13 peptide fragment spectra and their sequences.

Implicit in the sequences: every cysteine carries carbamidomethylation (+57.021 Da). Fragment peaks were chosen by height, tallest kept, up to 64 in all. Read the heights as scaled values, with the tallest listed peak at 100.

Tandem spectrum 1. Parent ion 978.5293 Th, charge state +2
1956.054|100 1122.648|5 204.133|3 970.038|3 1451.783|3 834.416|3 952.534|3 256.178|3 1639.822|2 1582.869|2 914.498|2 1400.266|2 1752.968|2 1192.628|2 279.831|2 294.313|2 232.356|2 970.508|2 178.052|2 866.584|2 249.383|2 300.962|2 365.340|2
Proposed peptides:
- VRPLNCIVAVSQNMGIGK: 0.90
Explained intensity: 79% | Residues the ladder does not order: V1-R2, P3-V8, A9-V10, S11-N13, M14-I16, G17-K18
Peak identities:
  204.133 y2
  834.416 y8
  256.178 b2
  952.534 b8
  1122.648 b10
  1451.783 b13
  1956.054 p

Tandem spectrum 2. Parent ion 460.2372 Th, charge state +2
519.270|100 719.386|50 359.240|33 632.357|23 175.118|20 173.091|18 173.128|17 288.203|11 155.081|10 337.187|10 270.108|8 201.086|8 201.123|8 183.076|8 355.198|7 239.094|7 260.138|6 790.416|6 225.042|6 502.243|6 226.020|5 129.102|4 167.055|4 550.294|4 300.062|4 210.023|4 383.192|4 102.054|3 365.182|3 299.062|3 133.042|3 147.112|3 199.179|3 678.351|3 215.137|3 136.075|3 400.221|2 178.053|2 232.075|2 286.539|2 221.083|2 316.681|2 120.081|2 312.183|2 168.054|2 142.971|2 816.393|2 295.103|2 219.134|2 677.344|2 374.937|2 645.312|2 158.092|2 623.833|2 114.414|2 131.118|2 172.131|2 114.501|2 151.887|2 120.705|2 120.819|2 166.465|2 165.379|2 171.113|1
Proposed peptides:
- EASLCALR: 0.99
Explained intensity: 72% | Residues the ladder does not order: none
Peak identities:
  175.118 y1
  288.203 y2
  359.240 y3
  519.270 y4
  260.138 y4^2
  632.357 y5
  316.681 y5^2
  719.386 y6
  790.416 y7
  201.086 b2
  158.092 y1-17
  502.243 y4-17
  183.076 b2-18
  270.108 b3-18
  383.192 b4-18
  102.054 a1
  173.091 a2
  173.128 int SL-28
  201.123 int SL
  232.075 int CA
  133.042 imm C(cam)

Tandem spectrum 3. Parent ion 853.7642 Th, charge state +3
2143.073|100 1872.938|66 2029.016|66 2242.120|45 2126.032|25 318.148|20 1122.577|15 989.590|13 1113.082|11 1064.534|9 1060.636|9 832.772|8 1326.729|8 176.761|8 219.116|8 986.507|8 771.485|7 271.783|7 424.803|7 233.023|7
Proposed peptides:
- VAM[+15.9949]VNGVSMDNVEHAFAVQQLRK: 0.90
Explained intensity: 72% | Residues the ladder does not order: V1-M3, S8-V12, E13-H14, F16-A17, V18-K23
Peak identities:
  771.485 y6
  989.590 y8
  1060.636 y9
  1326.729 y11
  1872.938 y16
  986.507 y17^2
  2029.016 y18
  2143.073 y19
  318.148 b3
  2126.032 y19-17

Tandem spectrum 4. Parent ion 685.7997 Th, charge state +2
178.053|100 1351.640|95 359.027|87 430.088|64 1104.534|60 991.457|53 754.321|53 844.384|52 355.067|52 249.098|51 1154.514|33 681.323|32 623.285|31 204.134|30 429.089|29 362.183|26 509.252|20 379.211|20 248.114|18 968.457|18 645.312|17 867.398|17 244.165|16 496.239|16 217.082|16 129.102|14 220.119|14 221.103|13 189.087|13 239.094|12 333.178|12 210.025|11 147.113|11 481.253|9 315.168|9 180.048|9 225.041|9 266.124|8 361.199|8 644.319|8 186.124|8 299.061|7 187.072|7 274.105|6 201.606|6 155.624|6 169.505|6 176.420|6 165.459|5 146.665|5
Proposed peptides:
- SEGETIMSSNMGK: 0.99
Explained intensity: 20% | Residues the ladder does not order: S1-E2, S8-M11
Peak identities:
  147.113 y1
  204.134 y2
  623.285 y6
  754.321 y7
  867.398 y8
  968.457 y9
  1154.514 y11
  217.082 b2
  274.105 b3
  129.102 y1-18
  186.124 y2-18
  189.087 a2

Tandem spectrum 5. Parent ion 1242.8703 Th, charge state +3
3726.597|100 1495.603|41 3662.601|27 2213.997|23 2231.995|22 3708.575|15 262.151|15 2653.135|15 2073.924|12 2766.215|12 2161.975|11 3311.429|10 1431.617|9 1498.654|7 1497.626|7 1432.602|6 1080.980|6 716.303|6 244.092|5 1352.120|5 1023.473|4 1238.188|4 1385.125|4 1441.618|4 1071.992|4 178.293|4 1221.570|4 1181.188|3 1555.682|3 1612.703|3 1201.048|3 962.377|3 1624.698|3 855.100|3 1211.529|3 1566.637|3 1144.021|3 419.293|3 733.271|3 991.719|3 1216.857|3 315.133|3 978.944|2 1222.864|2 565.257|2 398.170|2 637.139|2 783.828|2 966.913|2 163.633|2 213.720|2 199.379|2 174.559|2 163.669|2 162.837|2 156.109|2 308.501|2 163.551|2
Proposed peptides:
- ADGATSDDLDLHDDRLSYLSAPGSEYSM[+15.9949]YSTDSR: 0.90
Explained intensity: 65% | Residues the ladder does not order: A1-G3, L9-D10, D14-L19, P22-Y26, S27-Y29, S30-D32, S33-R34
Peak identities:
  262.151 y2
  565.257 y5
  962.377 y8
  1495.603 y13
  1566.637 y14
  783.828 y14^2
  1201.048 y21^2
  2653.135 y23
  2766.215 y24
  1612.703 y28^2
  3311.429 y29
  244.092 b3
  315.133 b4
  733.271 b8
  1211.529 b12
  2073.924 b19
  1080.980 b20^2
  2231.995 b21
  1432.602 y25-17^2
  398.170 b5-18
  1071.992 b20-18^2
  2213.997 b21-18
  3726.597 p

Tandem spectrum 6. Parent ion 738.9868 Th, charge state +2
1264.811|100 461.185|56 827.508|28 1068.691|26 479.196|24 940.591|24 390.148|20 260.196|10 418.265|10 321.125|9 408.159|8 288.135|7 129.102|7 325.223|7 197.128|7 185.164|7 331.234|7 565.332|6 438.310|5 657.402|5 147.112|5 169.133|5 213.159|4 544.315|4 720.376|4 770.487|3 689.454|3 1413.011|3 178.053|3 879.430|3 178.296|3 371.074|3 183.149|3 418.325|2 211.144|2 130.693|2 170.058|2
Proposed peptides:
- VIPVKLGIIGVVNR: 0.99
Explained intensity: 55% | Residues the ladder does not order: P3-V4, G10-R14
Peak identities:
  544.315 y5
  657.402 y6
  770.487 y7
  827.508 y8
  940.591 y9
  1068.691 y10
  1264.811 y12
  689.454 y13^2
  213.159 b2
  185.164 a2
  169.133 int PV-28
  183.149 int IP-28
  197.128 int PV
  211.144 int IP
  325.223 int PVK
  438.310 int IPVK

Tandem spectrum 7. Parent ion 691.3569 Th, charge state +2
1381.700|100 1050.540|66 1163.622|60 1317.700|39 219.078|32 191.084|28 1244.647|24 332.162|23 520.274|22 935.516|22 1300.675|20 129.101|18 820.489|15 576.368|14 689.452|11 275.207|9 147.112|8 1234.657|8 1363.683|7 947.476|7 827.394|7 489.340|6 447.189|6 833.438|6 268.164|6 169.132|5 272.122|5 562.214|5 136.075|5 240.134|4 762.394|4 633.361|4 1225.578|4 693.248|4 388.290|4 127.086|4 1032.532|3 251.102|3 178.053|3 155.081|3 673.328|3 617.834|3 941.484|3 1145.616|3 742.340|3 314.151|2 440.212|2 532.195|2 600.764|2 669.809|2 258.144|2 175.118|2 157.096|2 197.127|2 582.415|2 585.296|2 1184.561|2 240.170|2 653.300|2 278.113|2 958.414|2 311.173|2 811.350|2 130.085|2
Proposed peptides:
- M[+15.9949]ALDDMISTLKK: 0.99
Explained intensity: 68% | Residues the ladder does not order: none
Peak identities:
  147.112 y1
  275.207 y2
  388.290 y3
  489.340 y4
  576.368 y5
  689.452 y6
  820.489 y7
  935.516 y8
  1050.540 y9
  1163.622 y10
  1234.657 y11
  617.834 y11^2
  219.078 b2
  332.162 b3
  447.189 b4
  562.214 b5
  693.248 b6
  129.101 y1-18
  130.085 y1-17
  1032.532 y9-18
  1145.616 y10-18
  155.081 b2-64
  268.164 b3-64
  314.151 b3-18
  742.340 b7-64
  191.084 a2
  1381.700 p

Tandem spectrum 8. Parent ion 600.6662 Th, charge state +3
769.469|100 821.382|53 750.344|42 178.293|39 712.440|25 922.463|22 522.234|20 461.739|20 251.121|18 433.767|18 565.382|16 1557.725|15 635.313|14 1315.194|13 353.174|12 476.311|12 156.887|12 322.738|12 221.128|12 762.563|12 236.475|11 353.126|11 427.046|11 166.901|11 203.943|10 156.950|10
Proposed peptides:
- RPVVLFGPIADIAM[+15.9949]ER: 0.99
Explained intensity: 52% | Residues the ladder does not order: R1-L5, A13-R16
Peak identities:
  522.234 y4
  635.313 y5
  750.344 y6
  821.382 y7
  565.382 b5
  712.440 b6
  769.469 b7
  433.767 b8^2

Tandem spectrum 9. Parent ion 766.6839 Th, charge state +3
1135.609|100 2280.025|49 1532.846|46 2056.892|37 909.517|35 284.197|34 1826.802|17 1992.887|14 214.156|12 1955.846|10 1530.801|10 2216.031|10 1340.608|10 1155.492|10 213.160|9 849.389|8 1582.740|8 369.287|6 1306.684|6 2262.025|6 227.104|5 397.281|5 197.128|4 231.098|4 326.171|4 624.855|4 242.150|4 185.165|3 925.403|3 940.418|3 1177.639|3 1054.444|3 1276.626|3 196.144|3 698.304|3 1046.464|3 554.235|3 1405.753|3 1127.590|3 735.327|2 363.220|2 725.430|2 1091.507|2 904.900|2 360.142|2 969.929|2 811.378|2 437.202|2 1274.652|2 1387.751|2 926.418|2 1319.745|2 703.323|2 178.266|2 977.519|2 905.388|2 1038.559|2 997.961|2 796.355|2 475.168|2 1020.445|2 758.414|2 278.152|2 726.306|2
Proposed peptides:
- QITEEDLEGKTEEEIEM[+15.9949]MK: 0.90
- QITEEDLEGKTEEEIEMM[+15.9949]K: 0.05
Localization is not certain.
Explained intensity: 30% | Residues the ladder does not order: Q1-I2, G9-K10, E14-I15, E16-M17, M18-K19
Peak identities, assuming the first:
  278.152 y2
  554.235 y4
  796.355 y6
  925.403 y7
  1054.444 y8
  1155.492 y9
  1340.608 y11
  735.327 y12^2
  1582.740 y13
  849.389 y14^2
  1826.802 y15
  1955.846 y16
  2056.892 y17
  242.150 b2
  904.900 y15-18^2
  905.388 y15-17^2
  1992.887 y17-64
  1020.445 y17-17^2
  326.171 b3-17
  698.304 b6-18
  811.378 b7-18
  940.418 b8-18
  214.156 a2
  360.142 int TEE
  475.168 int TEED

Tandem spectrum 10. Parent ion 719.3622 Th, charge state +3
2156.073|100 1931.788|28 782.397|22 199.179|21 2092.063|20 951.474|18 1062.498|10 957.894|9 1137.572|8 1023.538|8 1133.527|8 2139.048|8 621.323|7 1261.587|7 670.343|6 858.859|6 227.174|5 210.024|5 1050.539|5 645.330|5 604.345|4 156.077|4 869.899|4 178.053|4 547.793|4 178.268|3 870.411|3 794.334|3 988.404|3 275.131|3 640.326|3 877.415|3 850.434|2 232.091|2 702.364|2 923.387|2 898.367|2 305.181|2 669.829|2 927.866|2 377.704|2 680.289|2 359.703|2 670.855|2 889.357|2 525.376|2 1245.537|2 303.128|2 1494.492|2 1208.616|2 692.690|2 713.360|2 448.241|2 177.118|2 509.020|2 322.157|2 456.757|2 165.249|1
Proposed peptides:
- M[+15.9949]REIVHIQAGQCGNQIGTK: 0.90
Explained intensity: 21% | Residues the ladder does not order: R2-V5, G10-Q11, C12-Q15, G17-K19
Peak identities:
  305.181 y3
  877.415 y8
  1062.498 y10
  1133.527 y11
  1261.587 y12
  670.343 y18^3
  645.330 b5
  782.397 b6
  448.241 b7^2
  1023.538 b8
  547.793 b9^2
  640.326 b11^2
  869.899 b15^2
  713.360 p-18^3

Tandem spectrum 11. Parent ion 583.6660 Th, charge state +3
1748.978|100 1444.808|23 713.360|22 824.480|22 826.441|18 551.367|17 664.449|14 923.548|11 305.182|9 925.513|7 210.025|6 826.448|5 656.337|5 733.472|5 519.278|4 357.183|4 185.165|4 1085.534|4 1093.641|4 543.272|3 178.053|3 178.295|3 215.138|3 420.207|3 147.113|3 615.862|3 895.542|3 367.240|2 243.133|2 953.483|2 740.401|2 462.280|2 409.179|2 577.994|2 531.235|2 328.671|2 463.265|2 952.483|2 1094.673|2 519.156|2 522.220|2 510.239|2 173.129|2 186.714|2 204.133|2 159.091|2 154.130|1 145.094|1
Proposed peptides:
- LRAPIICVLGHVDTGK: 0.99
Explained intensity: 83% | Residues the ladder does not order: L1-R2, A3-I5
Peak identities:
  147.113 y1
  204.133 y2
  305.182 y3
  420.207 y4
  519.278 y5
  656.337 y6
  328.671 y6^2
  713.360 y7
  357.183 y7^2
  826.441 y8
  925.513 y9
  463.265 y9^2
  1085.534 y10
  543.272 y10^2
  740.401 y14^2
  551.367 b5
  664.449 b6
  824.480 b7
  923.548 b8
  462.280 b8^2
  1093.641 b10
  615.862 b11^2
  1444.808 b13
  577.994 p-17^3
  1748.978 p

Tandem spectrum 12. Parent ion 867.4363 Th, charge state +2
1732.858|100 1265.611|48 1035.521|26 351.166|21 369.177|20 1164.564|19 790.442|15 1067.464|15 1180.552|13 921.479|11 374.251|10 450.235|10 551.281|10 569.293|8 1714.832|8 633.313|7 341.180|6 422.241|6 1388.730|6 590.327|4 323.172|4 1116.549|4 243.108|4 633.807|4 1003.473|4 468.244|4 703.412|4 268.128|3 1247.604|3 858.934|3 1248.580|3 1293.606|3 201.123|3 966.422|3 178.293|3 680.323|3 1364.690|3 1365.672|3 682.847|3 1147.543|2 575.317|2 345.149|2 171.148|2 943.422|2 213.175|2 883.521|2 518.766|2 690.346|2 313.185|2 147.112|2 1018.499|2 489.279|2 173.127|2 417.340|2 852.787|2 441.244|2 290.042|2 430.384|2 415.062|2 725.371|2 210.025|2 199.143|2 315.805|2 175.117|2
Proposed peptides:
- VVNQLLTEM[+15.9949]DGLETR: 0.90
Explained intensity: 12% | Residues the ladder does not order: E8-M9, G11-T14
Peak identities:
  175.117 y1
  575.317 y5
  690.346 y6
  966.422 y8
  1067.464 y9
  1180.552 y10
  199.143 b2
  313.185 b3
  441.244 b4
  1003.473 y9-64
  1116.549 y10-64
  171.148 a2
  858.934 p-17^2

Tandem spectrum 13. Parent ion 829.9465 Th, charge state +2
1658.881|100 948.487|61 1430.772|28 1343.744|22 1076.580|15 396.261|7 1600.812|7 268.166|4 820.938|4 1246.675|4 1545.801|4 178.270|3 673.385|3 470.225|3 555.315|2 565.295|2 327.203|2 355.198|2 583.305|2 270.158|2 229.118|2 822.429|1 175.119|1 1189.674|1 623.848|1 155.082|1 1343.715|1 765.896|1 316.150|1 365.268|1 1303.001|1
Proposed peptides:
- IDSPGLKPASQQVYR: 0.99
Explained intensity: 91% | Residues the ladder does not order: P8-Y14
Peak identities:
  175.119 y1
  948.487 y8
  1076.580 y9
  1189.674 y10
  623.848 y11^2
  1343.744 y12
  1430.772 y13
  1545.801 y14
  229.118 b2
  316.150 b3
  470.225 b5
  583.305 b6
  565.295 b6-18
  555.315 a6
  820.938 p-18^2
  1658.881 p
  155.082 int PG
  268.166 int PGL
  355.198 int SPGL
  396.261 int PGLK

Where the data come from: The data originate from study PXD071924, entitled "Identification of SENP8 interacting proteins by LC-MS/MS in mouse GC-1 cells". Sample: Mus musculus. Protease used: trypsin. Source instrument: Orbitrap Fusion Lumos. Processing: isotope clusters collapsed and converted to charge 1; other peaks left as measured.